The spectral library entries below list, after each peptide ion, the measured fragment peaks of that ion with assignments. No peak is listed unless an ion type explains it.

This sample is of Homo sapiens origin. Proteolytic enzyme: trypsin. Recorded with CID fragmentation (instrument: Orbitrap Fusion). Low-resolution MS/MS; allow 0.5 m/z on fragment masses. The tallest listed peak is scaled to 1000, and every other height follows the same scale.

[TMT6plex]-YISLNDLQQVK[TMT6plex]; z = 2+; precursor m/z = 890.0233
376.3 429 = y1
393.2 240 = b1
475.2 169 = y2
506.3 421 = b2
593.2 159 = b3
603.4 176 = y3
706.3 155 = b4
731.5 245 = y4
844.5 670 = y5
845.5 226 = y5 M+1
881.3 542 = p-H2O++
935.5 1000 = b6
1048.6 357 = b7
1055.5 272 = y7-H2O
1073.4 384 = y7
1176.6 301 = b8
1273.7 788 = y9
1304.6 434 = b9
1386.7 325 = y10
1403.6 365 = b10
Certainty: very strong, 99%